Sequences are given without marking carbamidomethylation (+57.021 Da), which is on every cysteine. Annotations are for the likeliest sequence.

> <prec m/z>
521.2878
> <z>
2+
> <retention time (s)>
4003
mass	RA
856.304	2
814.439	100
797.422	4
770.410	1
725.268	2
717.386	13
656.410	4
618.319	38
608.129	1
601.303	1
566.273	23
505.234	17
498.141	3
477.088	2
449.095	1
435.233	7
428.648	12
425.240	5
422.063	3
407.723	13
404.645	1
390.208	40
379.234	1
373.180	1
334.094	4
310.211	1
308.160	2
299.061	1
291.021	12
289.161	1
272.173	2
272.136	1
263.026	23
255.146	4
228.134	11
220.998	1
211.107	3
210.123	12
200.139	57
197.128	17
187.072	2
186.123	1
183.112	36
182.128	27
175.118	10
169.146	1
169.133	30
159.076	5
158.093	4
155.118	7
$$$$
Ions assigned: 175.12 (y1 +R), 289.16 (y3 +GG), 390.21 (y4 +T), 505.23 (y5 +D), 618.32 (y6 +L), 717.39 (y7 +V), 814.44 (y8 +P), 407.72 (y8²⁺), 228.13 (b2 +QV), 158.09 (y1-NH3), 272.14 (y3-NH3), 373.18 (y4-NH3), 210.12 (b2-H2O), 211.11 (b2-NH3), 308.16 (b3-NH3), 200.14 (a2), 159.08 (internal-TG), 169.13 (internal-VP-CO), 197.13 (internal-VP), 310.21 (internal-PVL), 425.24 (internal-PVLD)
Peptide: QVPVLDTGGR
Probability: 99%
PTMs: none
Formula: C44H76N14O15
Monoisotopic mass: 1040.5615 Da
Intensity explained: 67%
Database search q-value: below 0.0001
From protein: Thiosulfate-binding protein (cysP, Q9I3L9)
Observed mass: 1040.561 Da
Order not fixed by the main ion series: Q1-V2

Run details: Sampled organism(s): Pseudomonas aeruginosa PAO1. Sample conditions: material: cells; medium: M9 minimal medium; time: 16 h (mid-log phase). Proteolysis was carried out with trypsin. What were the spectra measured on? Q Exactive.